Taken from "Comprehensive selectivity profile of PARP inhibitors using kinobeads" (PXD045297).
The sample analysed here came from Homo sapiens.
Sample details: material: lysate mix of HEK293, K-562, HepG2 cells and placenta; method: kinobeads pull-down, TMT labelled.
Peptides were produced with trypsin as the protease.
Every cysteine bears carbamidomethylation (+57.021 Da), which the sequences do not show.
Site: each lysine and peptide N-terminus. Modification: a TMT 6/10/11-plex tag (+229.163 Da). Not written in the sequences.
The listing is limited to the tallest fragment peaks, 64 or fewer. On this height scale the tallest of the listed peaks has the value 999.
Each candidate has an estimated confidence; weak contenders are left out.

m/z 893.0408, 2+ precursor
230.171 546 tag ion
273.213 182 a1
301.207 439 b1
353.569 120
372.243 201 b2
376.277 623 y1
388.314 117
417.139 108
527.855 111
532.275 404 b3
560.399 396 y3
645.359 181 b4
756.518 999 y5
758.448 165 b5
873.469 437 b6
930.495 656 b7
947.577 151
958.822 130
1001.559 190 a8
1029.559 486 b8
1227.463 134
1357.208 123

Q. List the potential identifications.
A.
#1 AACLLDGVPVALK | confident

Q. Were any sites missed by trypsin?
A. There are none.

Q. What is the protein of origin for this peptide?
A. Serine/threonine-protein kinase Nek7 (NEK7, Q8TDX7), residues 51 to 63.

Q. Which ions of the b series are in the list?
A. b1, b2, b3, b4, b5, b6, b7 and b8.

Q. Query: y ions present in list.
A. y1, y3 and y5.